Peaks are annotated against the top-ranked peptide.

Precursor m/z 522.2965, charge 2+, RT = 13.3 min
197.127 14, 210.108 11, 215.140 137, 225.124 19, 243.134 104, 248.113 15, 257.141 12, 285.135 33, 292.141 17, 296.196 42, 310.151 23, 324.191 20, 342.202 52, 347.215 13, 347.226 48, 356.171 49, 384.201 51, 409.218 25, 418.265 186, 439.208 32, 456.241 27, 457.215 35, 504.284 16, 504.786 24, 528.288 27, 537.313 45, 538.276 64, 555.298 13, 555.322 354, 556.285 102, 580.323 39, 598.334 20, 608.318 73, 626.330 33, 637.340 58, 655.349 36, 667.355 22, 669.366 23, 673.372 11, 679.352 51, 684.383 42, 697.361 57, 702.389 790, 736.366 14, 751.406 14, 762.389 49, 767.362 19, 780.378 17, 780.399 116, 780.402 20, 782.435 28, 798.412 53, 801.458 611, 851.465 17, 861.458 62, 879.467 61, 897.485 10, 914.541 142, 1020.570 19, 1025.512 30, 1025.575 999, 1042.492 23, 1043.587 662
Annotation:
347.226: y3 +TVK
418.265: y4 +A
555.322: y5 +H
702.389: y6 +F
801.458: y7 +V
914.541: y8 +L
243.134: b2 +EL
342.202: b3 +V
626.330: b5 +FH
697.361: b6 +A
798.412: b7 +T
897.485: b8 +V
537.313: y5-H2O
684.383: y6-H2O
225.124: b2-H2O
324.191: b3-H2O
608.318: b5-H2O
679.352: b6-H2O
780.402: b7-H2O
879.467: b8-H2O
215.140: a2
598.334: a5
669.366: a6
1043.587: p
257.141: internal FH-CO
285.135: internal FH
292.141: internal HAT-H2O
310.151: internal HAT
356.171: internal FHA
384.201: internal VFH
409.218: internal HATV
457.215: internal FHAT
Plausible peptides: {"ELVFHATVK": "99%"}
Calculated monoisotopic mass: 1042.5811 Da; Bonds covered: 8 of 8; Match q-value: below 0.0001; Species: Akkermansia muciniphila; Order taken from the database: none

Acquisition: Organism: Akkermansia muciniphila ATCC BAA-835. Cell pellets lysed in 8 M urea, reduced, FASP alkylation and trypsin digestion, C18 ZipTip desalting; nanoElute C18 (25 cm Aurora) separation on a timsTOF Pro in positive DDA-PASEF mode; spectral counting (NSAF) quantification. Sample details: strain: ATCC BAA-835; treatment: monoculture; medium: BHI base medium; material: cell pellet; time: 24 h. Protease for the digest: trypsin. The mass spectrometer was timsTOF Pro.